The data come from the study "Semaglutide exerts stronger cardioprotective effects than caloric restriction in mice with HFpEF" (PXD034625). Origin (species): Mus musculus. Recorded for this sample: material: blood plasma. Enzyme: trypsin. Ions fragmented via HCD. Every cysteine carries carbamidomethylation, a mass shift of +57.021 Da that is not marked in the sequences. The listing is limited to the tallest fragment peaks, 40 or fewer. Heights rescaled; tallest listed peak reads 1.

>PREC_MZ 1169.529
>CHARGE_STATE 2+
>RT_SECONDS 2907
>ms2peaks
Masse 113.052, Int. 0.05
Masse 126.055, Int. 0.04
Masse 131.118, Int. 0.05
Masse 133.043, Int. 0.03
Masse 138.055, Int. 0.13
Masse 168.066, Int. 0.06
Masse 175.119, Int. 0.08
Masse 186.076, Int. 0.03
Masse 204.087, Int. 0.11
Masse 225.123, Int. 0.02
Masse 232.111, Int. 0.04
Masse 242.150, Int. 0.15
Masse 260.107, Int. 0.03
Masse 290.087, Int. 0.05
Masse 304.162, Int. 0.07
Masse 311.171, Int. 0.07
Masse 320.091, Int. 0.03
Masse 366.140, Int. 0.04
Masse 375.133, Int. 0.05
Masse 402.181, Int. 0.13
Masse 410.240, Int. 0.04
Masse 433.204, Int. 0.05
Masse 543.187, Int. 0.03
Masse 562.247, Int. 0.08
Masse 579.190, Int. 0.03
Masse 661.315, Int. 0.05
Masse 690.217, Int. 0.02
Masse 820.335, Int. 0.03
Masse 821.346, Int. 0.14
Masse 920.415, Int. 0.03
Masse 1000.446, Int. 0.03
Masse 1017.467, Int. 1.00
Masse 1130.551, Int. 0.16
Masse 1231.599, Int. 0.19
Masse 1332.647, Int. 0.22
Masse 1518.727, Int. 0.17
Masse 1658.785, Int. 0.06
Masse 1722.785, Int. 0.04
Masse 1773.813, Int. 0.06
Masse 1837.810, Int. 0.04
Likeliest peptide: IQCVDGM[+15.9949]WTTLPVCVEEER, probability 0.99
Monoisotopic mass: 2337.0439 Da
Explained intensity: 80%
Bonds covered: 16 of 18
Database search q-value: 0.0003
Protein match: Complement factor H-related protein C (Cfhr4, Q0KHD3)
Position in protein: 374-392
Species: Mus musculus
Peak labels: 133.04 Imm-C(cam); 175.12 y_1; 225.12 b_2-NH3; 232.11 int(CV-CO); 242.15 b_2; 260.11 int(CV); 304.16 y_2; 320.09 int(DGM[+15.9949]); 375.13 int(CVD); 402.18 b_3; 433.20 y_3; 562.25 y_4; 661.32 y_5; 820.34 b_7; 821.35 y_6; 920.42 y_7; 1000.45 y_8-NH3; 1017.47 y_8; 1130.55 y_9; 1231.60 y_10; 1332.65 y_11; 1518.73 y_12; 1658.79 y_14-CH4SO; 1722.79 y_14; 1773.81 y_15-CH4SO; 1837.81 y_15